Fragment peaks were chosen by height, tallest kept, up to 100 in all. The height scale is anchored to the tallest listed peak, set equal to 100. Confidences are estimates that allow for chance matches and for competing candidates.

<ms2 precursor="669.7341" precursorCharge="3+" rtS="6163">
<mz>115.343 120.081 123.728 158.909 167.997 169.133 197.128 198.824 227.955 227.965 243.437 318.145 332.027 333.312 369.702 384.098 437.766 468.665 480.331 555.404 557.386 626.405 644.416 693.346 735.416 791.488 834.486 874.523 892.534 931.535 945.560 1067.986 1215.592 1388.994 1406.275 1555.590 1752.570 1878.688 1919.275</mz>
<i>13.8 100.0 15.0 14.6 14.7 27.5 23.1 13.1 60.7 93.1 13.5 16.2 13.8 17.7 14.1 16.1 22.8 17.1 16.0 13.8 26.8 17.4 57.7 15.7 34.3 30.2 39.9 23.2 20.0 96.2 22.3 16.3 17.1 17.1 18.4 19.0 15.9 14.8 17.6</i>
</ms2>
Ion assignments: y6 (735.416); y7 +V (834.486); y8 +P (931.535); b3 +[+229.1629]-LLT (557.386); b4 +S (644.416); b5 +F (791.488); b6 +T (892.534); b4-H2O (626.405); b6-H2O (874.523); b7-H2O (945.560); int PV-CO (169.133); int PV (197.128); imm. F (120.081)
Ranking: {"[+229.1629]-LLTSFTALPVTAQLFR": 0.90}
Chemical formula: C92[13C]4H156N21[15N]O24 | Calculated monoisotopic mass: 2006.1767 Da | Mass error: +1.9 ppm | Share of listed intensity explained: 49% | Backbone bonds with an ion: 7 of 15 | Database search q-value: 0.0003

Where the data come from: The material is from Drosophila melanogaster. Sample details: material: embryos; time: 18-24 h after egg laying; extract: anti-HA immunoprecipitation; mixed conditions: BRWD3-HA IP and Oregon-R control IP, 3 replicates each. Enzyme: trypsin. The peptide ions were fragmented by HCD; the mass spectrometer was Orbitrap Fusion.